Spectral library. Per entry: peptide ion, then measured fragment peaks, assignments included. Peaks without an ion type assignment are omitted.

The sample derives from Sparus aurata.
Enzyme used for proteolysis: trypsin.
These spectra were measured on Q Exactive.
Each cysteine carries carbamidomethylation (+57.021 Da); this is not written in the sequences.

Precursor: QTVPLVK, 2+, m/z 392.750
70.065=0.44 [immonium P]
72.081=1.00 [immonium V]
74.060=0.06 [immonium T]
84.044=0.16 [immonium Q-NH3]
84.081=0.26 [immonium K-NH3]
86.096=0.31 [immonium L/I]
101.071=0.10 [a1]
129.102=0.29 [y1-H2O]
130.086=0.25 [y1-NH3]
147.112=0.38 [y1]
173.127=0.02 [int(TV-CO)]
183.148=0.08 [int(PL-CO)]
201.122=0.02 [int(TV)]
211.143=0.19 [int(PL)]
212.102=0.07 [b2-H2O]
213.086=0.03 [b2-NH3]
228.169=0.03 [y2-H2O]
228.661=0.09 [y4(2+)]
230.112=0.02 [b2]
246.180=0.20 [y2]
310.210=0.11 [int(VPL)]
311.169=0.09 [b3-H2O]
359.263=0.05 [y3]
383.742=0.18 [p-H2O(2+)]
408.222=0.02 [b4-H2O]
456.315=0.35 [y4]
521.305=0.12 [b5-H2O]
555.383=0.04 [y5]
620.371=0.02 [b6-H2O]
Confidence: 0.99

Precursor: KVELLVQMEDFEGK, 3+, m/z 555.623
120.080=1.00 [immonium F]
129.102=0.68 [y1-H2O]
130.086=0.19 [y1-NH3]
147.112=0.39 [y1]
186.123=0.12 [y2-H2O]
204.133=0.42 [y2]
211.143=0.08 [b2-NH3]
215.138=0.10 [int(EL-CO)]
225.121=0.07 [int(EL-H2O)]
228.133=0.16 [int(VQ)]
243.133=0.08 [int(EL)]
245.075=0.09 [int(ED)]
277.117=0.08 [int(FE)]
315.164=0.17 [y3-H2O]
333.175=0.16 [y3]
339.202=0.08 [b3-H2O]
356.216=0.09 [int(ELL)]
392.142=0.08 [int(EDF)]
470.294=0.24 [b4]
480.241=0.16 [y4]
483.203=0.13 [y8-H2O(2+)]
583.378=0.81 [b5]
595.269=0.23 [y5]
682.444=0.27 [b6]
706.299=0.08 [y6-H2O]
724.309=0.33 [y6]
810.506=0.09 [b7]
855.349=0.43 [y7]
965.397=0.08 [y8-H2O]
966.383=0.22 [y8-NH3]
983.412=0.09 [y8]
Confidence: 0.99